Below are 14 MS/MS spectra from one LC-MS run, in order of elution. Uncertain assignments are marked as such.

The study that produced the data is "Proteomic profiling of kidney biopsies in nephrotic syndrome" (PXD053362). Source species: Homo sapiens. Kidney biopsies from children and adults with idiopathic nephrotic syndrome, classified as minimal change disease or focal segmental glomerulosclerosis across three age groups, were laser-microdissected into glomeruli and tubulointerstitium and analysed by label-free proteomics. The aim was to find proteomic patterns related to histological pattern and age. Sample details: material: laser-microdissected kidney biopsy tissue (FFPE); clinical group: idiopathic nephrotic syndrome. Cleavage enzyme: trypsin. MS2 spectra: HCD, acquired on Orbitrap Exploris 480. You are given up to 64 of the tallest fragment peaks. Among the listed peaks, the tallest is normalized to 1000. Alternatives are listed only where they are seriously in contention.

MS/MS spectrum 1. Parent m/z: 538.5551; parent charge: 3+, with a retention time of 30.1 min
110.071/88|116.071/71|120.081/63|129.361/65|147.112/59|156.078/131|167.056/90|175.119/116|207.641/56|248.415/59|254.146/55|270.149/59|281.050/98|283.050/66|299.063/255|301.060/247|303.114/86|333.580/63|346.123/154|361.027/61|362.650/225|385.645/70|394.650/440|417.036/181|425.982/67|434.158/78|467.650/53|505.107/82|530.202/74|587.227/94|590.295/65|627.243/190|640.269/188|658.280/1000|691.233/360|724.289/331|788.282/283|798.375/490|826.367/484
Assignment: ERDEAGPAPPC(cam)MM(ox)H
Confidence: moderate
Lower-ranked matches: ERDEAGPAPPC(cam)M(ox)MH (very low)
Organism: Homo sapiens
Precursor neutral mass: 1612.643 Da
Peak identities, assuming the first:
110.071 imm H
156.078 y1
303.114 y2
346.123 y5++
362.650 y6-CH4SO++
394.650 y6++
434.158 y3
627.243 y5-CH4SO
640.269 b6-H2O
658.280 b6
691.233 y5
724.289 y6-CH4SO
788.282 y6
798.375 a8
826.367 b8

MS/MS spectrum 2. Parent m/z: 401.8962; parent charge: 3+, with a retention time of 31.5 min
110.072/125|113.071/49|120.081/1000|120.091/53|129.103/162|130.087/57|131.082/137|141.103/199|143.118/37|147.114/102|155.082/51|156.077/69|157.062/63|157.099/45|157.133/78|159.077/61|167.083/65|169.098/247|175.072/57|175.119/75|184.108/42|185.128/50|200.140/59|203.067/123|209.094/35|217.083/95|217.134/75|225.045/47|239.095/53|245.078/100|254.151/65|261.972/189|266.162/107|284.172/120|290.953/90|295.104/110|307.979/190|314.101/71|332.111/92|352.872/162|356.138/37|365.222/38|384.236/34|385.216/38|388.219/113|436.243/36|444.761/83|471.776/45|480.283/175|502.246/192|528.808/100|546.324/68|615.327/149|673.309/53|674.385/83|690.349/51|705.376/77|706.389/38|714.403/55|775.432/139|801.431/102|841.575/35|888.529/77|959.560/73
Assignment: FPALTQEQK(me)K
Confidence: low
Lower-ranked matches: FPALTQE(me)QKK (very low)
Organism: Homo sapiens
Precursor neutral mass: 1202.667 Da
Peak identities, assuming the first:
120.081 imm F
129.103 y1-H2O
130.087 y1-NH3
147.114 y1
217.134 a2
352.872 y9+++
388.219 y6++
436.243 y7-NH3++
444.761 y7++
471.776 y8-NH3++
480.283 y8++
528.808 y9++
546.324 y4
674.385 y5
775.432 y6
888.529 y7
959.560 y8

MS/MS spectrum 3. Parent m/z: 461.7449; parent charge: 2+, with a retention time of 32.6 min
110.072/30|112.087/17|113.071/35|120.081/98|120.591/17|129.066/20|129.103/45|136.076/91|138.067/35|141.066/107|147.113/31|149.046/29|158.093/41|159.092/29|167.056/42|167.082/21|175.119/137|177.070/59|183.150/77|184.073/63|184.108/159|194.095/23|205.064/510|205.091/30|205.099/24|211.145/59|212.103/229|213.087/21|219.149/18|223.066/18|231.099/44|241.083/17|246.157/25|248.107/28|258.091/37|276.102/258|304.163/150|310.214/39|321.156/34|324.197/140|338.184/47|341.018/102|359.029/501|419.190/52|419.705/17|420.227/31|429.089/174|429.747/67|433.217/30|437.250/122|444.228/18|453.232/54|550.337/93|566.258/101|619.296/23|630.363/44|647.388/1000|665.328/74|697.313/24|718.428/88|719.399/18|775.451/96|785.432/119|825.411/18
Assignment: M(ox)GAPIVYR
Confidence: very high
Molecular formula: C41H67N11O11S
Mass error: +1.1 ppm
Bonds covered: 7 of 7
Precursor neutral mass: 921.475 Da
Termini: one end was not made by the enzyme
Peak identities:
112.087 imm R-NH3
129.066 int. GA
136.076 imm Y
141.066 b2-CH4SO
158.093 y1-NH3
175.119 y1
177.070 a2
183.150 int. PI-CO
205.064 b2
211.145 int. PI
212.103 b3-CH4SO
248.107 a3
258.091 b3-H2O
276.102 b3
310.214 int. PIV
321.156 y2-NH3
324.197 y5++
338.184 y2
420.227 y3-NH3
429.747 parent-CH4SO++
437.250 y3
453.232 parent-NH3++
550.337 y4
630.363 y5-NH3
647.388 y5
718.428 y6
775.451 y7

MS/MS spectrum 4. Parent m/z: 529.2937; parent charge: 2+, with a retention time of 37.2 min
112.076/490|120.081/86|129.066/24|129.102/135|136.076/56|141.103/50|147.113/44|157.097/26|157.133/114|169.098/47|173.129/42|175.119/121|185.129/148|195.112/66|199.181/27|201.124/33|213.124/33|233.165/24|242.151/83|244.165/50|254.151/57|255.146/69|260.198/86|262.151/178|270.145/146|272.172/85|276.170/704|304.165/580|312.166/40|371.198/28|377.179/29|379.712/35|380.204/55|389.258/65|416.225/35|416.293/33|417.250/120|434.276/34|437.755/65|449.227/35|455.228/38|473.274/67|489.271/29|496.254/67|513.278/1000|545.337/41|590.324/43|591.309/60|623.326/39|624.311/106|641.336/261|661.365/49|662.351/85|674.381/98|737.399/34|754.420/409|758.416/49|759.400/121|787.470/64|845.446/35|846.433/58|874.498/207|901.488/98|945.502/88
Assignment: K(fo)FLQPGSPR
Confidence: high
Molecular formula: C48H76N14O13
Mass error: +1.2 ppm
Bonds covered: 7 of 8
Precursor neutral mass: 1056.573 Da
Peak identities:
120.081 imm F
129.102 a1
175.119 y1
242.151 int. LQ
255.146 y2-NH3
272.172 y2
276.170 a2
304.165 b2
312.166 y6-H2O++
389.258 a3
416.225 y4
417.250 b3
496.254 y5-NH3
513.278 y5
623.326 y6-H2O
624.311 y6-NH3
641.336 y6
737.399 y7-NH3
754.420 y7
901.488 y8

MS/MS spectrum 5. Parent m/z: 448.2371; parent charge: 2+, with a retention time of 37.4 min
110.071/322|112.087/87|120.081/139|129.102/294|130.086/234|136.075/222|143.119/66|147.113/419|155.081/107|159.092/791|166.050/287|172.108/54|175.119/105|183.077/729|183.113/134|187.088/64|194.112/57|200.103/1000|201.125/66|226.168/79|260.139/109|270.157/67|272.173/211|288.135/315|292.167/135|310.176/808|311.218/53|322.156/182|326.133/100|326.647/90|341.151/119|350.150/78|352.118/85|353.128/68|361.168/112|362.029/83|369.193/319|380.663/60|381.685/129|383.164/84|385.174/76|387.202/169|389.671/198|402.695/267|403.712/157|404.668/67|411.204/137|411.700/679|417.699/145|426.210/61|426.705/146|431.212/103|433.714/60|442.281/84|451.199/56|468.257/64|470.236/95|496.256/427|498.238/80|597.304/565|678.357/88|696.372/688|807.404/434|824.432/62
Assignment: AQVTWYK
Confidence: very high
Molecular formula: C43H62N10O11
Mass error: -0.3 ppm
Bonds covered: 6 of 6
Organism: Homo sapiens
Precursor neutral mass: 894.460 Da
Termini: one end was not made by the enzyme
Peak identities:
129.102 y1-H2O
130.086 y1-NH3
136.075 imm Y
147.113 y1
159.092 imm W
172.108 a2
183.077 b2-NH3
183.113 int. VT-H2O
200.103 b2
201.125 int. VT
260.139 int. TW-CO
288.135 int. TW
292.167 y2-H2O
310.176 y2
322.156 int. WY-CO
350.150 int. WY
369.193 int. VTW-H2O
387.202 int. VTW
403.712 y6-H2O++
451.199 int. TWY
496.256 y3
597.304 y4
678.357 y5-H2O
696.372 y5
807.404 y6-NH3
824.432 y6

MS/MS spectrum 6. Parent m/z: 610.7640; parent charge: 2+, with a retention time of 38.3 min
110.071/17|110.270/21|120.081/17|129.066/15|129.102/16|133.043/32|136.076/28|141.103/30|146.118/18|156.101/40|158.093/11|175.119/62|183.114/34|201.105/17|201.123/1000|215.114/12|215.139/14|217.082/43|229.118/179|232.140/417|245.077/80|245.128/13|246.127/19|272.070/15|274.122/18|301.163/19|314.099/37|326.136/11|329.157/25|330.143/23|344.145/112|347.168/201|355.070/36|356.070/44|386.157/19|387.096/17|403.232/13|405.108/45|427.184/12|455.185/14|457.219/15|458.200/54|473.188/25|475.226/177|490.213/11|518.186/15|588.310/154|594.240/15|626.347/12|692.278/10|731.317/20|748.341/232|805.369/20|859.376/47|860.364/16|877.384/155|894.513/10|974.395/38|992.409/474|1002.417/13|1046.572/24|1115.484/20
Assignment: DIDEC(cam)LQN(deam)GR
Confidence: very high
Molecular formula: C47H77N15O21S
Mass error: -0.4 ppm
Bonds covered: 8 of 9
Organism: Homo sapiens
Precursor neutral mass: 1219.513 Da
Peak identities:
133.043 imm C(cam)
158.093 y1-NH3
175.119 y1
201.123 a2
215.114 y2-NH3
217.082 int. DE-CO
229.118 b2
232.140 y2
245.077 int. DE
246.127 int. C(cam)L-CO
274.122 int. C(cam)L
326.136 b3-H2O
329.157 y3-H2O
330.143 y3-NH3
344.145 b3
347.168 y3
387.096 int. DEC(cam)-H2O
405.108 int. DEC(cam)
458.200 y4-NH3
473.188 b4
475.226 y4
588.310 y5
731.317 y6-NH3
748.341 y6
859.376 y7-H2O
860.364 y7-NH3
877.384 y7
974.395 y8-H2O
992.409 y8

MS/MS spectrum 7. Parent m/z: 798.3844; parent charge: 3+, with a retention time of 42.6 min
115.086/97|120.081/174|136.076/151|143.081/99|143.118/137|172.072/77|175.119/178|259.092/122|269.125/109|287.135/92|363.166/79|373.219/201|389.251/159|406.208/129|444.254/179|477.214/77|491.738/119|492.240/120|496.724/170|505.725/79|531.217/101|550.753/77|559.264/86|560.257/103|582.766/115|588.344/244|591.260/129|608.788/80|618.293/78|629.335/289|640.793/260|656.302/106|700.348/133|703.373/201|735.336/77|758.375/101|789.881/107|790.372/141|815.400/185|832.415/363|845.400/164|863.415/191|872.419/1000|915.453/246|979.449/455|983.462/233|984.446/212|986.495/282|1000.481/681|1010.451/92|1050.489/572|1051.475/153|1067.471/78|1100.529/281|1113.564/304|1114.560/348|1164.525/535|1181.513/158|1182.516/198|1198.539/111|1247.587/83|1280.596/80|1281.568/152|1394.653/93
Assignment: EEVK(me)EAYM(ox)GNVLQGGEGQAPTR
Confidence: low
Lower-ranked matches: EEVKE(me)AYM(ox)GNVLQGGEGQAPTR (very low)
Organism: Homo sapiens
Precursor neutral mass: 2392.131 Da
Peak identities, assuming the first:
136.076 imm Y
172.072 int. GN
175.119 y1
259.092 b2
373.219 y3
444.254 y4
491.738 y10-H2O++
492.240 y10-H2O++ M+1
496.724 b8-H2O++
505.725 b8++
591.260 b10++
629.335 y6
640.793 b11++
700.348 b6
758.375 y7
789.881 b14++
815.400 y8
845.400 b7-H2O
863.415 b7
872.419 y9
983.462 y10-NH3
1000.481 y10
1010.451 b8
1050.489 b20-H2O++
1067.471 b9
1113.564 y11
1114.560 y11 M+1
1181.513 b10
1182.516 b10 M+1
1280.596 b11

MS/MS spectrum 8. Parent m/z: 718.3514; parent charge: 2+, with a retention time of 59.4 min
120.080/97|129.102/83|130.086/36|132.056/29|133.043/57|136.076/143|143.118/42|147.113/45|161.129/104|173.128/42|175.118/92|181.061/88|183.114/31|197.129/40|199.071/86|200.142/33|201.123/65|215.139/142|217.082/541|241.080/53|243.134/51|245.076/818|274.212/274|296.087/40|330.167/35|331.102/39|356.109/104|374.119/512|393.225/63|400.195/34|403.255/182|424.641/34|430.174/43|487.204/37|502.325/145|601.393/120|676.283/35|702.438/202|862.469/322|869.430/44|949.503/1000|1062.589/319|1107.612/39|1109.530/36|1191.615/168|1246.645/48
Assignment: DEELSC(cam)TVVELK(me)
Confidence: low
Lower-ranked matches: DEELSC(cam)TVVE(me)LK (very low)
Precursor neutral mass: 1434.688 Da
Peak identities, assuming the first:
133.043 imm C(cam)
143.118 y1-H2O
161.129 y1
173.128 int. LS-CO
183.114 int. LS-H2O
201.123 int. LS
215.139 int. EL-CO
217.082 a2
243.134 int. EL
245.076 b2
274.212 y2
330.167 int. ELS
356.109 b3-H2O
374.119 b3
403.255 y3
487.204 b4
502.325 y4
601.393 y5
702.438 y6
862.469 y7
949.503 y8
1062.589 y9

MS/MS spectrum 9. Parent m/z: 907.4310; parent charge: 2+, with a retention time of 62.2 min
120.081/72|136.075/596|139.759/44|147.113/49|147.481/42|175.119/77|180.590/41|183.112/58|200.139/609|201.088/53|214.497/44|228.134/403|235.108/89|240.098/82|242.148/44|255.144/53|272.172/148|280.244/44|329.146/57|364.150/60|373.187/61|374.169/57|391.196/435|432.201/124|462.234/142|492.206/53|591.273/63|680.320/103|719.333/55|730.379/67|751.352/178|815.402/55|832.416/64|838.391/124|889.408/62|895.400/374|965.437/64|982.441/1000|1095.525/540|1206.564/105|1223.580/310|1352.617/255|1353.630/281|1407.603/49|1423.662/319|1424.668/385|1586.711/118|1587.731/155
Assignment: NLYAEQLSGSAFTC(cam)PR
Confidence: very high
Molecular formula: C78H120N22O26S
Mass error: +0.5 ppm
Bonds covered: 13 of 15
Organism: Homo sapiens
Precursor neutral mass: 1812.847 Da
Termini: one end was not made by the enzyme
Peak identities:
120.081 imm F
136.075 imm Y
175.119 y1
200.139 a2
201.088 int. AE
228.134 b2
235.108 int. YA
242.148 int. QL
255.144 y2-NH3
272.172 y2
329.146 int. AEQ
364.150 int. YAE
373.187 b3-H2O
374.169 b3-NH3
391.196 b3
432.201 y3
462.234 b4
492.206 int. YAEQ
591.273 b5
680.320 y5
719.333 b6
751.352 y6
815.402 b7-NH3
832.416 b7
838.391 y7
895.400 y8
982.441 y9
1095.525 y10
1206.564 y11-NH3
1223.580 y11
1352.617 y12
1353.630 y12 M+1
1423.662 y13
1424.668 y13 M+1
1586.711 y14

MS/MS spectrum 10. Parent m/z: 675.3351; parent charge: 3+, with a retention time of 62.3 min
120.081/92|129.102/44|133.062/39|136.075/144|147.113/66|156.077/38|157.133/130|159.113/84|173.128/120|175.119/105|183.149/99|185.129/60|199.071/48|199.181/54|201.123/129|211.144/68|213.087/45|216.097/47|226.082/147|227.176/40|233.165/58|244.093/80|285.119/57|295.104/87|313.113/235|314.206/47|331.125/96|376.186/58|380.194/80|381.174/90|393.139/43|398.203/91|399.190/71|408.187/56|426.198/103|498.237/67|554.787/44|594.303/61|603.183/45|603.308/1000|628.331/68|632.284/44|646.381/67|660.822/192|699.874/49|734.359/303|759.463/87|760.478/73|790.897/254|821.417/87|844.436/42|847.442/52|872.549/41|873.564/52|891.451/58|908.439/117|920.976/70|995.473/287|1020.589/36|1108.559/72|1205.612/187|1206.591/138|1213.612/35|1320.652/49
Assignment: ENSLLFDPLSSSSSNK(me)ER
Confidence: low
Lower-ranked matches: ENSLLFDPLSSSSSNKE(me)R (very low)
Organism: Homo sapiens
Precursor neutral mass: 2022.983 Da
Peak identities, assuming the first:
120.081 imm F
173.128 int. SL-CO
175.119 y1
183.149 int. PL-CO
199.181 int. LL-CO
201.123 int. SL
211.144 int. PL
213.087 int. DP
216.097 a2
226.082 b2-H2O
227.176 int. LL
244.093 b2
313.113 b3-H2O
314.206 int. SLL
331.125 b3
376.186 int. LFD
426.198 b4-H2O
498.237 y9++
554.787 y10++
594.303 y11-H2O++
603.308 y11++
660.822 y12++
734.359 y13++
790.897 y14++
821.417 y7
847.442 y15++
908.439 y8
995.473 y9
1108.559 y10
1205.612 y11
1320.652 y12

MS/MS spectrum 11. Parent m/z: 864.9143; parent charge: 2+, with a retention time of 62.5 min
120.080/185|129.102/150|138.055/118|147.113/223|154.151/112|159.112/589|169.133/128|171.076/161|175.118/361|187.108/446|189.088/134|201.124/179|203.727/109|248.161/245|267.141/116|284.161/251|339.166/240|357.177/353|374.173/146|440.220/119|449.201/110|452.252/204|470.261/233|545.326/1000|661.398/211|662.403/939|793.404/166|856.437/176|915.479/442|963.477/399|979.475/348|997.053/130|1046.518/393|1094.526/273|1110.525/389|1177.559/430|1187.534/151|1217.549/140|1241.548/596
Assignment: SVTSLMMGETM(ox)PSITK
Confidence: moderate
Lower-ranked matches: SVTSLMM(ox)GETMPSITK (very low); SVTSLM(ox)MGETMPSITK (very low)
Organism: Homo sapiens
Precursor neutral mass: 1727.814 Da
Peak identities, assuming the first:
129.102 y1-H2O
147.113 y1
159.112 a2
171.076 int. TS-H2O
187.108 b2
189.088 int. TS
201.124 int. VT
248.161 y2
357.177 b4-H2O
470.261 b5-H2O
545.326 y5
793.404 y7
915.479 y9-CH4SO
979.475 y9
1046.518 y10-CH4SO
1110.525 y10
1177.559 y11-CH4SO
1217.549 b12-CH4SO
1241.548 y11

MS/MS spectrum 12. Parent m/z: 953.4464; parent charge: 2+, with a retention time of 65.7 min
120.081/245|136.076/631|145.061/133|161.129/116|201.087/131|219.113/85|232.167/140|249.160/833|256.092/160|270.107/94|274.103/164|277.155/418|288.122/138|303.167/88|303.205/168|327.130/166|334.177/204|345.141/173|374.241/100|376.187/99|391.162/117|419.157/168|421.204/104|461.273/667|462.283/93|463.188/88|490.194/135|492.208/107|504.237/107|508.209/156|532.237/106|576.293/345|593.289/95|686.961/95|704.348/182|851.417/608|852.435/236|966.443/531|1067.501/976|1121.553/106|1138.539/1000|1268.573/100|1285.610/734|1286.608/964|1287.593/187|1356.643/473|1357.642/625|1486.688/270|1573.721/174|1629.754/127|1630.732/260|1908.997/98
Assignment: unidentified
Precursor neutral mass: 1904.878 Da

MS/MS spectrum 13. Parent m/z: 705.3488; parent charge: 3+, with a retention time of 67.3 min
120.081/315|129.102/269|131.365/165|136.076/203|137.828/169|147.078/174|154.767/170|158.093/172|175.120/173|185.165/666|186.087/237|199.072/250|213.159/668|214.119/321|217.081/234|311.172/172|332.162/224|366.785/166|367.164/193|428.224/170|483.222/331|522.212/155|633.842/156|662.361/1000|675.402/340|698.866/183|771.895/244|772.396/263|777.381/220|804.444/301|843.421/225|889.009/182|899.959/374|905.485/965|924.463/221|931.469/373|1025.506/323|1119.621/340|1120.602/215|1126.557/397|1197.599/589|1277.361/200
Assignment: ESVNAAFEM(ox)TLTEGSK(me)LEK
Confidence: very low
Lower-ranked matches: ESVNAAFEM(ox)TLTEGSKLE(me)K (very low)
Precursor neutral mass: 2113.025 Da
Peak identities, assuming the first:
120.081 imm F
129.102 y1-H2O
199.072 b2-H2O
217.081 b2
483.222 b5-H2O
633.842 y11++
675.402 y6
771.895 y13++
772.396 y13++ M+1
804.444 y7
899.959 y16++
905.485 y8
1119.621 y10

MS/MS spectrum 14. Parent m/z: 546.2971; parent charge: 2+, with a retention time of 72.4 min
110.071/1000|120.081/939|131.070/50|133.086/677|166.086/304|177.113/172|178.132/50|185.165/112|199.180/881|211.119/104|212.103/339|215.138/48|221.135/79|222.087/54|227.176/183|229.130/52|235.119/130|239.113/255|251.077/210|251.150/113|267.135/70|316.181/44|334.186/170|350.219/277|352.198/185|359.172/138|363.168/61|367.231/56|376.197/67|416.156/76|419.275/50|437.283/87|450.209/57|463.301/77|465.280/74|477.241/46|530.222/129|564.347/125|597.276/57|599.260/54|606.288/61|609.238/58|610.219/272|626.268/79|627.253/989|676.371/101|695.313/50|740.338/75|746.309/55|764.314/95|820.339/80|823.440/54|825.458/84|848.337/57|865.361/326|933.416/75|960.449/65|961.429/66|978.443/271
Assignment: VIHLTFNTF
Confidence: moderate
Precursor neutral mass: 1090.580 Da
Peak identities:
110.071 imm H
120.081 imm F
166.086 y1
185.165 a2
267.135 y2
334.186 int. HLT-H2O
350.219 b3
352.198 int. HLT
363.168 y3-H2O
463.301 b4
465.280 int. IHLT
564.347 b5
825.458 b7